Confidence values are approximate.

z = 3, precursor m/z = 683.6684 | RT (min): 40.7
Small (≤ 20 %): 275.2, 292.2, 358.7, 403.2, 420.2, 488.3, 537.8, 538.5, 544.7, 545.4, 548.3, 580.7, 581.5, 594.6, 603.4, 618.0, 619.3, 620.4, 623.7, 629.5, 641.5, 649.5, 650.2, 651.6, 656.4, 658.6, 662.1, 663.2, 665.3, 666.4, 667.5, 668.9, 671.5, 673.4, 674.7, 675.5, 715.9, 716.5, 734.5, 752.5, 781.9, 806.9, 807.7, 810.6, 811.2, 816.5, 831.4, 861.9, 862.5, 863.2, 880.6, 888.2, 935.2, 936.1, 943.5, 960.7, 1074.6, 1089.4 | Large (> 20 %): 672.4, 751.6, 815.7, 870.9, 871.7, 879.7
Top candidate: YQQQADQLNEDLDNVKK
P(correct): 0.99
Elemental formula: C86H137N25O33
Mass error: +1.1 ppm
Explained intensity: 51%
Cleavages seen: 10 of 16
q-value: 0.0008
Species: Magallana gigas
Residues the ladder does not order: Y1-Q2, D6-Q7, D13-K17
Peak annotations: y5 at 603.4, y6 at 716.5, y7 at 831.4, y8 at 960.7, y9 at 1074.6, y9++ at 537.8, y12++ at 715.9, y13++ at 751.6, y14++ at 815.7, y15++ at 879.7, b2 at 292.2, b3 at 420.2, b4 at 548.3, b5 at 619.3, b7 at 862.5, b9++ at 545.4, y16-H2O+++ or y16-NH3+++ at 623.7, y11++ or b11-H2O++ at 658.6, y15-H2O++ or y15-NH3++ at 870.9

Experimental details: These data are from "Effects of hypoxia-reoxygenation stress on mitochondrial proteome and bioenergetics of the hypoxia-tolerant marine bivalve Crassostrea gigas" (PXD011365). The origin of the sample is Magallana gigas. Conditions of this sample: material: gill mitochondria. The sample was digested using trypsin. Fragment ions were generated by CID. Fragments were measured at unit resolution, so match them within 0.5 m/z.